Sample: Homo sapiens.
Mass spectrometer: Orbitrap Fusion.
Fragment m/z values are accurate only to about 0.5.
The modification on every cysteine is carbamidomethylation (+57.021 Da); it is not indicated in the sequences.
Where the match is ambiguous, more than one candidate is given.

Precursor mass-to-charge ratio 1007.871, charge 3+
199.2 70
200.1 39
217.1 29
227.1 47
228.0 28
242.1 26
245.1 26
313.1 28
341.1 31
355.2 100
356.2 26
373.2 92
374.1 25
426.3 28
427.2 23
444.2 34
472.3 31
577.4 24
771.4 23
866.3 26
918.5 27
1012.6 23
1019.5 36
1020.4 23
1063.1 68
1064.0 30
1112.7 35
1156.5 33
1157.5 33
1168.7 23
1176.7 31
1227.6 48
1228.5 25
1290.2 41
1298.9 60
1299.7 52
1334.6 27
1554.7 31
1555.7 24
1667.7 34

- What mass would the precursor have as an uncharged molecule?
  It comes to 3020.591 Da, via (m/z − 1.00728) × 3.

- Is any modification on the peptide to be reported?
  Yes, record a heavy SILAC label on K28.

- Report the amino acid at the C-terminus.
  K = lysine.

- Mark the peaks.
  {"a2": 199.2, "b2": 227.1, "y3 or b3": 355.2, "b4": 426.3, "y7": 771.4, "y24+++": 866.3, "y8": 918.5, "y19++": 1012.6, "y9": 1019.5, "y9 isotope": 1020.4, "y20++": 1063.1, "y21++": 1112.7, "y10": 1156.5, "y22++": 1176.7, "y11": 1227.6, "y11 isotope": 1228.5, "y24++": 1298.9, "y25++ or b25++": 1334.6, "y14": 1554.7, "y14 isotope": 1555.7, "y15": 1667.7}

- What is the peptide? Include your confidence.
  LIQAPFQVTDAAVLNNVAHTFGLMDTVK(+8)
Conf.: 99%

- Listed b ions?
  b2 and b4.

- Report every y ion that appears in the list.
  y7, y8, y9, y10, y11, y14, y15, y19, y20, y21, y22 and y24.